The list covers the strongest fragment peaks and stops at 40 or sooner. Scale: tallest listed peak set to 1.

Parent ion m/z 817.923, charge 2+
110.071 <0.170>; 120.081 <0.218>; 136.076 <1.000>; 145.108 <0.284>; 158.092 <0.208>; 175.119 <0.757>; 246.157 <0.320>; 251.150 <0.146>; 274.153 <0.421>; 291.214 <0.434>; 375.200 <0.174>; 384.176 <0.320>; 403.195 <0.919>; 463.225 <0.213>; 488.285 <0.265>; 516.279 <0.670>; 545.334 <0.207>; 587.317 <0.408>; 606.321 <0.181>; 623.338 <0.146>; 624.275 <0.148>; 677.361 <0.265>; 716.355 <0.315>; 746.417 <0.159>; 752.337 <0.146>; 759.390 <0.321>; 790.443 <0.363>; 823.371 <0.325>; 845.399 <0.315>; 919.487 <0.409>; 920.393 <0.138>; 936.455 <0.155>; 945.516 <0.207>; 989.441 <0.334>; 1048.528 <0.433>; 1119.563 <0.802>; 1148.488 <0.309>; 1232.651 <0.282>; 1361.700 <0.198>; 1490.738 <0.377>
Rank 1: (+144.10)-EELAEELASSLSGR (almost certain)
Elemental formula: C65[13C]3H115N18[15N]O27
Calculated mass: 1633.8281 Da
Matched intensity: 59%
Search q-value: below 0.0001
Protein match: Myosin-11 (Myh11, O08638)
Organism: Mus musculus
Peak labels:
110.071 <0.170> <?>; 120.081 <0.218> <?>; 136.076 <1.000> <?>; 145.108 <0.284> <cleaved tag>; 158.092 <0.208> <y1-17>; 175.119 <0.757> <y1>; 246.157 <0.320> <a1>; 251.150 <0.146> <?>; 274.153 <0.421> <b1>; 291.214 <0.434> <?>; 375.200 <0.174> <a2>; 384.176 <0.320> <?>; 403.195 <0.919> <b2>; 463.225 <0.213> <?>; 488.285 <0.265> <a3>; 516.279 <0.670> <b3>; 545.334 <0.207> <?>; 587.317 <0.408> <b4>; 606.321 <0.181> <y6>; 623.338 <0.146> <?>; 624.275 <0.148> <?>; 677.361 <0.265> <y7>; 716.355 <0.315> <b5>; 746.417 <0.159> <?>; 752.337 <0.146> <?>; 759.390 <0.321> <?>; 790.443 <0.363> <y8>; 823.371 <0.325> <?>; 845.399 <0.315> <b6>; 919.487 <0.409> <y9>; 920.393 <0.138> <?>; 936.455 <0.155> <?>; 945.516 <0.207> <?>; 989.441 <0.334> <?>; 1048.528 <0.433> <y10>; 1119.563 <0.802> <y11>; 1148.488 <0.309> <?>; 1232.651 <0.282> <y12>; 1361.700 <0.198> <y13>; 1490.738 <0.377> <?>

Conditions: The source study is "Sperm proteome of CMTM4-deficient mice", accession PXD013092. This one is from Mus musculus. Recorded for this sample: material: sperm; itraq mix: Cmtm4 knockout and wild type. The sample was digested using trypsin. Mass spectrometer used: Q Exactive.